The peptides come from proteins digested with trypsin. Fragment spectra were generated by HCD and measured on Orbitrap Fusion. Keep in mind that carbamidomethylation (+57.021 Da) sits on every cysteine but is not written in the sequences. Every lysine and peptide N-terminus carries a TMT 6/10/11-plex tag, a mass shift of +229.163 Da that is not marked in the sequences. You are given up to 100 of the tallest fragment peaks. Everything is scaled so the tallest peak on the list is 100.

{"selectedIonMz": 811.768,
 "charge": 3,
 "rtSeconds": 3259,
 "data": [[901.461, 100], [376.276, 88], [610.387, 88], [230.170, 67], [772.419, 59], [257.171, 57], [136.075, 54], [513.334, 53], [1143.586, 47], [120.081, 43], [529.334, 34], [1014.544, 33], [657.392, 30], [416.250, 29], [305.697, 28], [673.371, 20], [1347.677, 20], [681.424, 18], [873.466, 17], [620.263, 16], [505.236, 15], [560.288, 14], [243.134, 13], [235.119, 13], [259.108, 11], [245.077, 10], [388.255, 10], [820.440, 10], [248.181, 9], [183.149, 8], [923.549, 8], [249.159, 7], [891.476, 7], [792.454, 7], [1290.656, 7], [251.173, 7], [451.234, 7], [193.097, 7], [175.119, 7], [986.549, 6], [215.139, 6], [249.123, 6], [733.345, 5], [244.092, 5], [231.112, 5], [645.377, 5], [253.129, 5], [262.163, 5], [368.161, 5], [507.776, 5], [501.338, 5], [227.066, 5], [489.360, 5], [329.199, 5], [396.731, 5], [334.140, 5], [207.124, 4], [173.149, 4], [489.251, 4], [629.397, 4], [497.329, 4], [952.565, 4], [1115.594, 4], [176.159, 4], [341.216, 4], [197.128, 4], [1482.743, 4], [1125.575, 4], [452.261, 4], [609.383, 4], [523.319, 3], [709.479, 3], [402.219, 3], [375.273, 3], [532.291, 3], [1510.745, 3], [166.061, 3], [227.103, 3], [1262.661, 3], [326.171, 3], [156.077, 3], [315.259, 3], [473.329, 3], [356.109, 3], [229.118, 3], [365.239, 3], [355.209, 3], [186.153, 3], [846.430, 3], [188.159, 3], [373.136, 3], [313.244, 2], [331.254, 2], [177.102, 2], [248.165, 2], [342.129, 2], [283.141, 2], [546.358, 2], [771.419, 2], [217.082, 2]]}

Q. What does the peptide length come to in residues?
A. 16 residues.

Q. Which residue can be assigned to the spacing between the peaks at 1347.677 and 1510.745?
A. It works out to 163.068, which fits tyrosine (Y) (residue mass 163.063).

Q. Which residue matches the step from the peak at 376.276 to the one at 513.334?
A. Gap: 137.058 | Match: histidine (H) | Residue mass: 137.059

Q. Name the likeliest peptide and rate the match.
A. WIQDEIEFGYIEAPHK
How sure: confident, 99%
Other candidates: none found

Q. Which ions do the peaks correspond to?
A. 120.08 is imm(F); 136.08 is imm(Y); 207.12 is int PH-CO; 215.14 is int EI-CO; 217.08 is int DE-CO; 227.07 is int DE-H2O; 230.17 is tag ion; 235.12 is int PH; 243.13 is int EI; 244.09 is int QD; 245.08 is int DE; 257.17 is y2++; 305.70 is y3++; 334.14 is int EFG; 341.22 is y4++; 368.16 is int FGY; 373.14 is int QDE; 376.28 is y1; 388.26 is a1; 396.73 is y5-H2O++; 416.25 is b1; 501.34 is a2; 513.33 is y2; 529.33 is b2; 610.39 is y3; 629.40 is a3; 657.39 is b3; 681.42 is y4; 772.42 is b4; 792.45 is y5-H2O; 873.47 is a5; 901.46 is b5; 923.55 is y6; 986.55 is a6; 1014.54 is b6; 1115.59 is a7; 1125.58 is b7-H2O; 1143.59 is b7; 1262.66 is a8; 1290.66 is b8; 1347.68 is b9; 1482.74 is a10; 1510.75 is b10

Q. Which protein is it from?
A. Protein-arginine deiminase type-2 (Padi2, P20717), residues 348 to 363.